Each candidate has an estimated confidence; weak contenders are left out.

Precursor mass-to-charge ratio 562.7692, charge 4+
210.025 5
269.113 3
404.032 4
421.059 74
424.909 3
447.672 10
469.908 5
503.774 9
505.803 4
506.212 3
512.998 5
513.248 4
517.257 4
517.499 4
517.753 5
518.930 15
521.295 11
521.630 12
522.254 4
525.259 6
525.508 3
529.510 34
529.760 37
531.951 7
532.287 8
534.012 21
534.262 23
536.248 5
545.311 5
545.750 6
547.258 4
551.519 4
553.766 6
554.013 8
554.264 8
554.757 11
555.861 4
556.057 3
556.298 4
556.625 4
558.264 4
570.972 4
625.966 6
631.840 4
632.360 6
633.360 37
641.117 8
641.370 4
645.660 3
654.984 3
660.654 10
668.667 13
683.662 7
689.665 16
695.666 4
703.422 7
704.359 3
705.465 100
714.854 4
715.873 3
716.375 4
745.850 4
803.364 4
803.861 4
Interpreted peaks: y_2 +SY = 269.11 | y_11^2+ = 745.85 | y_12^2+ +D = 803.36 | y_15^3+ +AAK = 625.97 | y_16^3+ +K = 668.67 | y_17^4+ +E = 534.01 | b_16^3+ = 660.65 | b_17^3+ +S = 689.67 | precursor-18^4+ = 558.26 | y_17^4+ isotope = 534.26 | y_12^2+ isotope = 803.86
Putative IDs:
1) DEKAAKDKERYQKEMESY, 70%
Neutral mass: 2247.048 Da

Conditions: The biological material was derived from Chlamydomonas reinhardtii. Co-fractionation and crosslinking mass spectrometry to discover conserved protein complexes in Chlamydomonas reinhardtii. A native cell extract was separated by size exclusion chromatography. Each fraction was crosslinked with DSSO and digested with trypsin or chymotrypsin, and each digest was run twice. Recorded for this sample: run type: fraction series; strain: UTEX 90; material: whole-cell native extract; treatment: DSSO crosslinking (0.5 mM, 1 hour); extract: size exclusion chromatography fraction of native extract; fraction: SEC fraction 15. Proteolytic enzyme: chymotrypsin. Recorded with CID fragmentation (instrument: Orbitrap Fusion Lumos).